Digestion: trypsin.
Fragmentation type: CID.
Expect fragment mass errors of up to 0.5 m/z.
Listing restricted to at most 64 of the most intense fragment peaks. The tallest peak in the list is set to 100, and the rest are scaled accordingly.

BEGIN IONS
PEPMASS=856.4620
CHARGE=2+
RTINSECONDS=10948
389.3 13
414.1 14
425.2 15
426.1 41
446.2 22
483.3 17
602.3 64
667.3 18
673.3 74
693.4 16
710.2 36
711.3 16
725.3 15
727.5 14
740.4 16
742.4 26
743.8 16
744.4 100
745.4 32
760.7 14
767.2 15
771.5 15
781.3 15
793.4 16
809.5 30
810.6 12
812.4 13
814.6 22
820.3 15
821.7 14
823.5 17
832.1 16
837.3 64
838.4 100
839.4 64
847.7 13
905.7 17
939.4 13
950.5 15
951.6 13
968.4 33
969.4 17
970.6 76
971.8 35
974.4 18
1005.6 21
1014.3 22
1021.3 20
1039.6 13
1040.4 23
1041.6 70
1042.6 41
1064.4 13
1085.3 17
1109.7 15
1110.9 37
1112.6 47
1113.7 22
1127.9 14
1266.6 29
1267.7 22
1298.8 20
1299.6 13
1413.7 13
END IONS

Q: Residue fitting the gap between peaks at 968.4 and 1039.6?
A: Gap: 71.2 | Match: alanine (A) | Residue mass: 71.0

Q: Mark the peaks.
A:
| m/z | ion |
|---|---|
| 389.3 | y3 +LEK |
| 446.2 | y4 +G |
| 602.3 | y6 +GV |
| 673.3 | y7 +A |
| 744.4 | y8 +A |
| 970.6 | y10 +LL |
| 1041.6 | y11 +A |
| 1112.6 | y12 +A |
| 1298.8 | y14 +GE |
| 1413.7 | y15 +D |
| 771.5 | y16++ +Q |
| 414.1 | b4 |
| 742.4 | b8 |
| 968.4 | b10 +LL |
| 1039.6 | b11 +A |
| 1266.6 | b14 +AGV |
| 725.3 | b8-NH3 |
| 838.4 | b9-NH3 |
| 950.5 | b10-H2O |
| 847.7 | parent-H2O++ |
| 745.4 | y8 isotope |
| 839.4 | b9-NH3 isotope |
| 969.4 | b10 isotope |
| 971.8 | y10 isotope |
| 1042.6 | y11 isotope |
| 1113.7 | y12 isotope |
| 1267.7 | b14 isotope |
| 1299.6 | y14 isotope |

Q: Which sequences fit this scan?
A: LGQDGEAALLAAGVGLEK
Chance of being right: 0.99

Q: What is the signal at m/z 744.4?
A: m/z 744.4 corresponds to y8, i.e. the last 8 residues (AAGVGLEK), charge 1+.

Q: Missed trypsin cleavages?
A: Missed sites: 0.